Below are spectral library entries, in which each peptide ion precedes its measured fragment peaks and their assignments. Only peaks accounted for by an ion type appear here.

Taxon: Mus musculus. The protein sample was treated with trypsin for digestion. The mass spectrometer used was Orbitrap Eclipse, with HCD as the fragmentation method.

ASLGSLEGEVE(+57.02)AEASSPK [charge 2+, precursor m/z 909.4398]
129.102; 999 "y1-H2O",
130.087; 254 "y1-NH3",
159.077; 404 "b2",
244.166; 595 "y2",
254.150; 331 "b3-H2O",
331.198; 273 "y3",
387.191; 253 "internal GSLE",
489.266; 350 "y5",
689.345; 293 "y7",
875.408; 372 "y8",
974.475; 286 "y9",
1103.526; 722 "y10",
1160.544; 922 "y11",
1271.587; 256 "y12-H2O",
1289.588; 858 "y12",
1402.667; 340 "y13",
1546.737; 279 "y15"
Chance of being right: 0.85